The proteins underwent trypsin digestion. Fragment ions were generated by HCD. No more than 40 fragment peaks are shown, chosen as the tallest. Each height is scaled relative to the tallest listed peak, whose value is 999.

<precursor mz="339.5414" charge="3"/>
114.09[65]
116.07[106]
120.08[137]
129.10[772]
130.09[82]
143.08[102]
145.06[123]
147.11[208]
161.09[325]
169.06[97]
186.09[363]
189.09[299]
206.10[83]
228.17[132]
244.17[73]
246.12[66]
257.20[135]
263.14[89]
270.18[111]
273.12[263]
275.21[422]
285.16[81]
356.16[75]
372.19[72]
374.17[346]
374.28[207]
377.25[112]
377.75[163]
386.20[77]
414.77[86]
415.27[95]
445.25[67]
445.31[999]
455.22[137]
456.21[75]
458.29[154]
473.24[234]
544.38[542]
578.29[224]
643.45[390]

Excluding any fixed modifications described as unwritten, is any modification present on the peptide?
No reportable modification.

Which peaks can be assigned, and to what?
147.11 y(1) +K; 275.21 y(2) +K; 374.28 y(3) +V; 445.31 y(4) +A; 544.38 y(5) +V; 643.45 y(6) +V; 414.77 y(8)²⁺ +GQ; 458.29 y(9)²⁺ +S; 189.09 b(2) +TS; 374.17 b(4) +GQ; 473.24 b(5) +V; 129.10 y(1)-H2O; 130.09 y(1)-NH3; 257.20 y(2)-H2O; 377.75 y(7)-NH3²⁺; 356.16 b(4)-H2O; 455.22 b(5)-H2O; 456.21 b(5)-NH3; 161.09 a(2); 145.06 int(SG); 186.09 int(GQ); 228.17 int(VK); 270.18 int(VVA); 273.12 int(SGQ); 285.16 int(GQV); 372.19 int(SGQV)

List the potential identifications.
1. TSGQVVAVKK	0.99